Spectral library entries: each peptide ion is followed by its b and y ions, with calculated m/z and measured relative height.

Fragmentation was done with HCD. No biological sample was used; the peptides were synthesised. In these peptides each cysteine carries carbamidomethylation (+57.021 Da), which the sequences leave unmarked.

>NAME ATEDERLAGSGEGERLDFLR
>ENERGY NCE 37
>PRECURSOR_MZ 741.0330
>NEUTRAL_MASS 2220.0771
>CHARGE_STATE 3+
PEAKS
    173.092 = 19 (b(2))
    175.119 = 100 (y(1))
    288.203 = 6 (y(2))
    408.198 = 3 (b(7)++)
    410.245 = 23 (y(6)++)
    417.162 = 6 (b(4))
    435.271 = 83 (y(3))
    474.767 = 4 (y(7)++)
    503.277 = 66 (y(8)++)
    550.298 = 18 (y(4))
    596.309 = 8 (y(10)++)
    639.826 = 6 (y(11)++)
    663.382 = 21 (y(5))
    668.336 = 27 (y(12)++)
    702.305 = 9 (b(6))
    703.855 = 37 (y(13)++)
    760.397 = 37 (y(14)++)
    779.858 = 8 (b(15)++)
    815.389 = 5 (b(7))
    886.427 = 5 (b(8))
    893.914 = 84 (b(17)++)
    943.448 = 6 (b(9))
    967.448 = 16 (b(18)++)
    1023.990 = 10 (b(19)++)
    1030.480 = 5 (b(10))
    1087.501 = 8 (b(11))
    1216.544 = 12 (b(12))
    1402.608 = 4 (b(14))
END

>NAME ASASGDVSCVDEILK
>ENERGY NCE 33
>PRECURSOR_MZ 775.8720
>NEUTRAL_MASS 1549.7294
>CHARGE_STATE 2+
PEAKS
    147.113 = 35 (y(1))
    159.076 = 38 (b(2))
    230.114 = 11 (b(3))
    260.197 = 18 (y(2))
    317.146 = 8 (b(4))
    373.281 = 9 (y(3))
    489.194 = 12 (b(6))
    502.324 = 12 (y(4))
    617.350 = 22 (y(5))
    716.419 = 15 (y(6))
    876.450 = 28 (y(7))
    963.482 = 100 (y(8))
    1062.550 = 25 (y(9))
    1177.577 = 18 (y(10))
    1234.598 = 39 (y(11))
    1321.630 = 25 (y(12))
END

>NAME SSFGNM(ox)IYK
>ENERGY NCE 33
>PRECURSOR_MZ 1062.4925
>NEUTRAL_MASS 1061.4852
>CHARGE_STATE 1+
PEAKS
    147.113 = 29 (y(1))
    310.176 = 100 (y(2))
    322.140 = 6 (b(3))
    379.161 = 24 (b(4))
    423.260 = 74 (y(3))
    493.204 = 43 (b(5))
    570.296 = 48 (y(4))
    640.240 = 99 (b(6))
    684.339 = 19 (y(5))
    741.360 = 30 (y(6))
    753.324 = 26 (b(7))
    888.428 = 27 (y(7))
    916.387 = 7 (b(8))
    975.460 = 8 (y(8))
END

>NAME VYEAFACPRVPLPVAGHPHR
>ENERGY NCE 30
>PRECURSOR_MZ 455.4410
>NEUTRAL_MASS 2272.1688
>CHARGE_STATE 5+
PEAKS
    175.119 = 18 (y(1))
    205.119 = 11 (y(3)++)
    263.139 = 34 (b(2))
    273.648 = 5 (y(4)++)
    290.828 = 36 (y(8)+++)
    302.159 = 7 (y(5)++)
    312.178 = 6 (y(2))
    337.678 = 38 (y(6)++)
    387.212 = 28 (y(7)++)
    392.182 = 13 (b(3))
    409.231 = 61 (y(3))
    435.738 = 100 (y(8)++)
    463.219 = 12 (b(4))
    478.281 = 14 (y(13)+++)
    531.625 = 4 (y(14)+++)
    546.290 = 10 (y(4))
    547.758 = 16 (b(9)++)
    555.304 = 8 (y(15)+++)
    597.292 = 13 (b(10)++)
    603.311 = 23 (y(5))
    674.348 = 60 (y(6))
    681.324 = 3 (b(6))
    716.918 = 3 (y(13)++)
    773.417 = 15 (y(7))
    870.469 = 6 (y(8))
    941.505 = 7 (y(17)++)
    1094.509 = 3 (b(9))
END

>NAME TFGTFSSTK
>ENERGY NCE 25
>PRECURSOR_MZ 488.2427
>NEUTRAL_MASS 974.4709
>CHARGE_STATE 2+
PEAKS
    147.113 = 1 (y(1))
    248.160 = 2 (y(2))
    249.123 = 31 (b(2))
    285.150 = 1 (y(5)++)
    306.145 = 4 (b(3))
    335.193 = 2 (y(3))
    335.674 = 1 (y(6)++)
    364.185 = 1 (y(7)++)
    407.193 = 1 (b(4))
    422.225 = 3 (y(4))
    437.719 = 6 (y(8)++)
    554.261 = 1 (b(5))
    569.293 = 7 (y(5))
    670.341 = 6 (y(6))
    727.362 = 100 (y(7))
    874.430 = 5 (y(8))
END

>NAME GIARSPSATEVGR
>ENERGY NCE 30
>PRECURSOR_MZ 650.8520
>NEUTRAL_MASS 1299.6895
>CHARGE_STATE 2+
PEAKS
    171.113 = 14 (b(2))
    175.119 = 46 (y(1))
    331.209 = 85 (y(3))
    398.251 = 33 (b(4))
    485.751 = 15 (b(10)++)
    530.281 = 12 (y(10)++)
    565.799 = 11 (y(11)++)
    632.336 = 41 (y(6))
    816.421 = 99 (y(8))
    903.453 = 94 (y(9))
    970.495 = 100 (b(10))
    1126.585 = 44 (b(12))
END

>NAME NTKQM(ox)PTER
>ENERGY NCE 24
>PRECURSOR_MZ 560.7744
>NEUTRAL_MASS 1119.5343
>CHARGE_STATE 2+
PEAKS
    175.119 = 16 (y(1))
    216.098 = 25 (b(2))
    304.162 = 3 (y(2))
    344.193 = 15 (b(3))
    389.182 = 3 (y(6)++)
    453.229 = 100 (y(7)++)
    472.251 = 16 (b(4))
    502.262 = 53 (y(4))
    503.753 = 53 (y(8)++)
    619.287 = 23 (b(5))
    649.297 = 38 (y(5))
    777.356 = 90 (y(6))
    905.451 = 28 (y(7))
END

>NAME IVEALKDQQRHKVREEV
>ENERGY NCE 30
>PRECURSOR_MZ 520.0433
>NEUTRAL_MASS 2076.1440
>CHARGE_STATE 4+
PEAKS
    118.086 = 1 (y(1))
    213.160 = 10 (b(2))
    342.202 = 1 (b(3))
    380.222 = 1 (y(6)++)
    413.239 = 1 (b(4))
    436.909 = 1 (y(10)+++)
    448.751 = 1 (y(7)++)
    475.252 = 1 (y(11)+++)
    517.950 = 2 (y(12)+++)
    526.802 = 1 (y(8)++)
    555.645 = 4 (y(13)+++)
    579.324 = 16 (y(14)+++)
    590.831 = 1 (y(9)++)
    591.336 = 1 (b(10)++)
    622.338 = 100 (y(15)+++)
    631.341 = 1 (y(5))
    654.860 = 4 (y(10)++)
    655.361 = 61 (y(16)+++)
    712.374 = 6 (y(11)++)
    759.436 = 1 (y(6))
    776.421 = 5 (y(12)++)
    832.963 = 3 (y(13)++)
    868.482 = 3 (y(14)++)
    933.003 = 1 (y(15)++)
END

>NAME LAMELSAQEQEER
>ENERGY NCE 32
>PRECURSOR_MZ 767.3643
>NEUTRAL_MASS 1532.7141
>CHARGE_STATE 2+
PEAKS
    175.119 = 8 (y(1))
    185.128 = 21 (b(2))
    304.162 = 8 (y(2))
    316.169 = 8 (b(3))
    433.204 = 8 (y(3))
    445.204 = 21 (y(7)++)
    445.212 = 21 (b(4))
    561.263 = 11 (y(4))
    690.305 = 14 (y(5))
    818.364 = 29 (y(6))
    889.401 = 43 (y(7))
    976.433 = 100 (y(8))
    1089.517 = 61 (y(9))
    1218.560 = 35 (y(10))
    1349.600 = 14 (y(11))
END

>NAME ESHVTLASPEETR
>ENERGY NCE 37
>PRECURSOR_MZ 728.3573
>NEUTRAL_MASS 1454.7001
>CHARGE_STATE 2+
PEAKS
    175.119 = 12 (y(1))
    276.167 = 21 (y(2))
    354.141 = 63 (b(3))
    405.209 = 6 (y(3))
    453.209 = 12 (b(4))
    534.252 = 1 (y(4))
    554.257 = 6 (b(5))
    620.320 = 2 (y(11)++)
    631.305 = 15 (y(5))
    667.341 = 2 (b(6))
    718.337 = 21 (y(6))
    738.378 = 2 (b(7))
    789.374 = 38 (y(7))
    825.410 = 1 (b(8))
    902.458 = 30 (y(8))
    1003.505 = 100 (y(9))
    1102.574 = 36 (y(10))
    1239.633 = 1 (y(11))
END